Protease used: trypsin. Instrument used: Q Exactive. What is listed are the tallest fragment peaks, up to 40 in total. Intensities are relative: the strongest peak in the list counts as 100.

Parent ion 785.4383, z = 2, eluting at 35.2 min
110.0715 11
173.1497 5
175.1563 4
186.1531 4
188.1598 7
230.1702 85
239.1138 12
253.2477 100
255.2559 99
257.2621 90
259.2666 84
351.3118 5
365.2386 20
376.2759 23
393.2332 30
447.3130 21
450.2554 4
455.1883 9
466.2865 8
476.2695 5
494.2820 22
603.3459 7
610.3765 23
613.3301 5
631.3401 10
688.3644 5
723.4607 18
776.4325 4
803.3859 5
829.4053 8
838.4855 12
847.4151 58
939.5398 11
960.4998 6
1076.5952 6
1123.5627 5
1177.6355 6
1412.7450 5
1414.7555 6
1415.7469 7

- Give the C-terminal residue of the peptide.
  The residue is lysine (K).

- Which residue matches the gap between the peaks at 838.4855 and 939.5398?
  The peaks are 101.0543 apart, matching threonine (T) with residue mass 101.0477.

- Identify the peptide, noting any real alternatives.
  {"(+229.16)-YTHTDIYAK(+229.16)": "confident, 99%"}

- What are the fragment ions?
  imm. H	110.07
whole tag	230.17
a1	365.24
y1	376.28
b1	393.23
y2	447.31
internal THTD	455.19
a2	466.29
b2-18	476.27
b2	494.28
a3	603.35
y3	610.38
b3-18	613.33
b3	631.34
y4	723.46
precursor-18^2+	776.43
b5-18	829.41
y5	838.49
b5	847.42
y6	939.54
b6	960.50
y7	1076.60
b7	1123.56
y8	1177.64

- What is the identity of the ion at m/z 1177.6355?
  mz=1177.6355; ion=y8; description=the last 8 residues (THTDIYAK), charge 1+

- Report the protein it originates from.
  Uncharacterized GPI-anchored protein At5g19230-like domain-containing protein (KIW84_030485, A0A9D4XPV0, Pisum sativum), residues 128 to 136.

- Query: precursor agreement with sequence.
  With a calculated m/z of 785.4375, the error comes to +1.0 ppm.

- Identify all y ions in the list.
  y1, y2, y3, y4, y5, y6, y7 and y8.